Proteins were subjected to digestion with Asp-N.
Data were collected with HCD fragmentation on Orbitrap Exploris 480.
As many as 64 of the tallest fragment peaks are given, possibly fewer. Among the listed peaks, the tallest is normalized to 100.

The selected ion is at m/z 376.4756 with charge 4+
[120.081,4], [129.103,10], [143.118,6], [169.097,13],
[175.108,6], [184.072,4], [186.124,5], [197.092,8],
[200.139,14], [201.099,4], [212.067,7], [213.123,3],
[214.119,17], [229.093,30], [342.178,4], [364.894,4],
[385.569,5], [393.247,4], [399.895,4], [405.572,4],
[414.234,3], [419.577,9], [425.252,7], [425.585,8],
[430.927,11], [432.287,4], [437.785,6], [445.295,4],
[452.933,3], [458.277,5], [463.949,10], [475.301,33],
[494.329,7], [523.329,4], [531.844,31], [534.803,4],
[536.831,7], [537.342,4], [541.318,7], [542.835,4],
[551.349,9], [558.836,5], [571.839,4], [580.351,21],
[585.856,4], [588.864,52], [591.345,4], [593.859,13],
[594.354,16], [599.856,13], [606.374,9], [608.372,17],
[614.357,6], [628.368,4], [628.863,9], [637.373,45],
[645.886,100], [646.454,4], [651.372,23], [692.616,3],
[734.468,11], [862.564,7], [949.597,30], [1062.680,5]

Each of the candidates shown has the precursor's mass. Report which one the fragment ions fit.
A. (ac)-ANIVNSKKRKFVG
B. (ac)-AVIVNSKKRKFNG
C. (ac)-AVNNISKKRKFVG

Answer C: (ac)-AVNNISKKRKFVG. Matched b and y ion counts: 7 for A, 4 for B and 13 for C.

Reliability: almost certain
Marked peaks:
175.108 → y2
606.374 → y5
734.468 → y6
862.564 → y7
949.597 → y8
475.301 → y8^2
1062.680 → y9
531.844 → y9^2
588.864 → y10^2
645.886 → y11^2
430.927 → y11^3
463.949 → y12^3
213.123 → b2
523.329 → y9-NH3^2
580.351 → y10-NH3^2
637.373 → y11-NH3^2
186.124 → int(VN-CO)
201.099 → int(NN-CO)
214.119 → int(VN)
229.093 → int(NN)
342.178 → int(NNI)
120.081 → Imm-F